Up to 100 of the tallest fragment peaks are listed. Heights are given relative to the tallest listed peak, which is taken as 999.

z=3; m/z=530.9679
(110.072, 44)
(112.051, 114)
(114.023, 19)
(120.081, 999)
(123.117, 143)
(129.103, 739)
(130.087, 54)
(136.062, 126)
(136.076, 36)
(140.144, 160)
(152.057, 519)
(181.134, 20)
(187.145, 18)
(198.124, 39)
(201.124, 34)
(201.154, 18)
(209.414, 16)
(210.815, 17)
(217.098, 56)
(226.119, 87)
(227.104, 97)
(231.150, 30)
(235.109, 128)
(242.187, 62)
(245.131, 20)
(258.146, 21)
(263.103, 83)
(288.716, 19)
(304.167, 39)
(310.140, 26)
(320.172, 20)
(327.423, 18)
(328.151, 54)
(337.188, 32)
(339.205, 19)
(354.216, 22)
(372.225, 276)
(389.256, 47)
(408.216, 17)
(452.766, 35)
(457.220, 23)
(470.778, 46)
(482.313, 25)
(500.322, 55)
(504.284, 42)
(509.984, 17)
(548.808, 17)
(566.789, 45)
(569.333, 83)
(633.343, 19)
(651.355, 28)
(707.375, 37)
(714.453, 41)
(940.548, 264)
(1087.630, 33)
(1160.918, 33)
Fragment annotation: Imm-F = 120.081; y1-H2O = 129.103; y3 = 372.225; y8 = 940.548; a2 = 235.109; internal-PE = 227.104; internal-PQ = 226.119; b2 = 263.103; internal-PETIK = 569.333; internal-IK = 242.187; y4 = 500.322; y1-NH3 = 130.087; internal-PET = 328.151; internal-IKF = 389.256; y8++ = 470.778; b4 = 504.284; y6 = 714.453; internal-PQ-CO = 198.124; y9 = 1087.630; b5 = 651.355; internal-PET-H2O = 310.140; y4-H2O = 482.313; y3-H2O = 354.216; y2-NH3 = 258.146; internal-FP = 245.131; b5-H2O = 633.343
Hits:
1. FDIKFPETIKPQK [99%]
Intensity explained: 66%
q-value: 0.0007
Species: Exaiptasia diaphana
Neutral mass: 1589.882 Da
Stretches of unproven order: F1-D2, I3-K4, P6-E7, T8-I9, P11-K13

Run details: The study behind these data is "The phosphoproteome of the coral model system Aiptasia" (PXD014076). Species: Exaiptasia diaphana. Sample conditions: material: whole anemones; extract: TiO2 phosphopeptide enrichment after high pH fractionation. The protease used was trypsin. Note that fragments of known charge are reported as if singly charged.